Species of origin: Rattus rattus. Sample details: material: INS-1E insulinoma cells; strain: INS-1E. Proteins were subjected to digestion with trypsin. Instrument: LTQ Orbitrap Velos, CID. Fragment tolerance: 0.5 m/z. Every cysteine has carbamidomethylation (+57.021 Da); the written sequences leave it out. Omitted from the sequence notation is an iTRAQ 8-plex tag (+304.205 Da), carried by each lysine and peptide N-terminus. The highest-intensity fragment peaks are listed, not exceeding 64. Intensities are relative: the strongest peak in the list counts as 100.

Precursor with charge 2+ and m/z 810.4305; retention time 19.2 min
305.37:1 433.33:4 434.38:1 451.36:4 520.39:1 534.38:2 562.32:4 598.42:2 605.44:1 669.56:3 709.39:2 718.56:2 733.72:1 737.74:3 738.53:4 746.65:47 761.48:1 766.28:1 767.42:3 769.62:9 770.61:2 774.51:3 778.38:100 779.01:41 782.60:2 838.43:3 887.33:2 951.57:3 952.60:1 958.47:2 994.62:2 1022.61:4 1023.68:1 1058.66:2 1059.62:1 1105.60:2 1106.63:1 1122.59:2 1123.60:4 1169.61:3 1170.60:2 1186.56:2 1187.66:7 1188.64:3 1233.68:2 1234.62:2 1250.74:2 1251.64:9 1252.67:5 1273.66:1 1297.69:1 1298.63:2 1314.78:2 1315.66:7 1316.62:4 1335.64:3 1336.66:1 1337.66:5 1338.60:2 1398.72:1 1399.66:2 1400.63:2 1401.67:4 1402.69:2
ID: QEM[+15.9949]ELAM[+15.9949]K 90%
PTMs: oxidation on M3 and oxidation on M7
Chemical formula: C54[13C]14H118N16[15N]2O22S2
Error: -3.4 ppm
Intensity explained: 11%
Backbone bonds with an ion: 6 of 7
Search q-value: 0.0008
Order taken from the database: M3-E4
Fragment ions:
mz,ion
451.36,y1
598.42,y2
669.56,y3
782.60,y4
1187.66,y7
562.32,b2
838.43,b4
951.57,b5
1022.61,b6
534.38,a2
952.60,b5 M+1
1023.68,b6 M+1
1188.64,y7 M+1